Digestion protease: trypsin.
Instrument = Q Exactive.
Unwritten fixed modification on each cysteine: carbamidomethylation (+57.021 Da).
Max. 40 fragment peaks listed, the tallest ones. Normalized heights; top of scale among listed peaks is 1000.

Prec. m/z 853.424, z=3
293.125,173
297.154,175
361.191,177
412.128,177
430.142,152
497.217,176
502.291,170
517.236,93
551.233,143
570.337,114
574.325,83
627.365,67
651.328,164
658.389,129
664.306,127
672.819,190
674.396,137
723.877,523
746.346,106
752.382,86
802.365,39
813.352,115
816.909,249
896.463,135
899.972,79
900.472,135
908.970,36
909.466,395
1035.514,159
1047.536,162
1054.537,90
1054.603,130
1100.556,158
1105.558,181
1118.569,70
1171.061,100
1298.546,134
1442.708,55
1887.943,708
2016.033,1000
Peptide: (-17.03)-QCASLQAAIADAEQRGEMALKDAK
Match probability: 0.90
Intensity explained: 34%
Order taken from the database: Q1-S4, Q6-A7, A8-I9, A10-D11, A12-D22, A23-K24
Marked peaks: 412.128 b4-H2O; 430.142 b4; 723.877 y13²⁺; 816.909 y15²⁺; 899.972 y17-H2O²⁺; 900.472 y17-H2O²⁺ isotope; 908.970 y17²⁺; 1171.061 b22²⁺; 2016.033 y19